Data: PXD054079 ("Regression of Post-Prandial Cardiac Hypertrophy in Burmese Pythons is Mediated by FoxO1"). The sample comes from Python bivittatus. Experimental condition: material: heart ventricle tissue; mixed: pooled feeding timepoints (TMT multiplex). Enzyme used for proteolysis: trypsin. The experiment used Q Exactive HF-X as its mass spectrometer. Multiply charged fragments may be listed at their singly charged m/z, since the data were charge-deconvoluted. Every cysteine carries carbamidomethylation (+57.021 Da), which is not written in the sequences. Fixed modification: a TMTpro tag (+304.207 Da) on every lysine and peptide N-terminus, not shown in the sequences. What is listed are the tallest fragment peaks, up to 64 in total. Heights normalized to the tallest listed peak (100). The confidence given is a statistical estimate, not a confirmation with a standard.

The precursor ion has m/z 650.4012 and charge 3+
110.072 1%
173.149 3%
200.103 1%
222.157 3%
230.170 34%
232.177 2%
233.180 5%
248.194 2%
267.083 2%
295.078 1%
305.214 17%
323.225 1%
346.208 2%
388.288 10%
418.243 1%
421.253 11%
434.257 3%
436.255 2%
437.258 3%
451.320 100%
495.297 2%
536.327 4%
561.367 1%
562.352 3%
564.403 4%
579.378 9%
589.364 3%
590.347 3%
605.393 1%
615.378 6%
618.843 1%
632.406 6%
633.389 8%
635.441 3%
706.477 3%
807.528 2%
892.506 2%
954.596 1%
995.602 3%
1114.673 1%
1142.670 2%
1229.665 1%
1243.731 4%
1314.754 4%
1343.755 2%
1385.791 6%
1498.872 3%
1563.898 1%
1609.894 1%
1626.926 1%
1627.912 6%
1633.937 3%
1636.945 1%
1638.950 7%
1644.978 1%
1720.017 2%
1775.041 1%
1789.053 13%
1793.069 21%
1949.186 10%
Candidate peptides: {"EKEFTAALK": 0.99}
Mods: only the fixed ones | Theoretical neutral mass: 1948.1815 Da | Explained intensity: 44% | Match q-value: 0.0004 | Taxon: Python bivittatus | Order not fixed by the main ion series: K2-E3
Fragment annotation:
- intact tag, 305.214
- b_1, 434.257
- y_1, 451.320
- y_2, 564.403
- y_3, 635.441
- y_4, 706.477
- y_5, 807.528
- y_6, 954.596
- b_3, 995.602
- a_4, 1114.673
- b_4, 1142.670
- b_6, 1314.754
- b_7, 1385.791
- b_8, 1498.872
- prec, 1949.186